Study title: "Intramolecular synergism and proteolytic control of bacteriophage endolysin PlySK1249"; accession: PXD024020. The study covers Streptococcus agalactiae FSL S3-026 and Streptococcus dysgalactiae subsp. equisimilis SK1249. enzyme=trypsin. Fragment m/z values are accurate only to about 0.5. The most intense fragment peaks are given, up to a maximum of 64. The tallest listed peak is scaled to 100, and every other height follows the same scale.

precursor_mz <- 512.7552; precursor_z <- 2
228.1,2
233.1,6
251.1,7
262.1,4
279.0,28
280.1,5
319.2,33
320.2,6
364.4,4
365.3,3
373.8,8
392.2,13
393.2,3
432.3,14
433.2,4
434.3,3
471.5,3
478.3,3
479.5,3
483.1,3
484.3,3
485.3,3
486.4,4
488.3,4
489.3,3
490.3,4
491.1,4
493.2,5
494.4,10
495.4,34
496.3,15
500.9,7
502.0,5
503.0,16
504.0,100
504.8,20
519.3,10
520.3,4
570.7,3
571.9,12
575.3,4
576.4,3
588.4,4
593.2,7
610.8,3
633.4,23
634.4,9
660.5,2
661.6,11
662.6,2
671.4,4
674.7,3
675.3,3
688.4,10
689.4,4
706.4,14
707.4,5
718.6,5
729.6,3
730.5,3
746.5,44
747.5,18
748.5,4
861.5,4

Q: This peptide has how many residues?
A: It contains 9 residues.

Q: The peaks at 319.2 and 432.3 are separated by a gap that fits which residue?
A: The gap amounts to 113.1; the matching residue is leucine or isoleucine (L/I) at residue mass 113.1.

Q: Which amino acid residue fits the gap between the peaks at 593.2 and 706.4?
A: Gap of 113.2 observed, consistent with residue mass 113.1 for leucine or isoleucine (L/I).

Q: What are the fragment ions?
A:
mz,ion
262.1,y2
279.0,b2
319.2,y3
392.2,b3
393.2,b3 13C
432.3,y4
433.2,y4 13C
478.3,a4
504.0,prec-H2O(2+)
519.3,y5
520.3,y5 13C
575.3,b5-H2O
593.2,b5
633.4,y6
634.4,y6 13C
688.4,b6-H2O
706.4,b6
707.4,b6 13C
746.5,y7
747.5,y7 13C
861.5,y8

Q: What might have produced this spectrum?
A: YDLNSIGSR
Conf.: 99%

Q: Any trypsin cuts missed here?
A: Missed sites: 0.

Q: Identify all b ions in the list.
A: b2, b3, b5 and b6.

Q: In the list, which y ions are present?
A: y2, y3, y4, y5, y6, y7 and y8.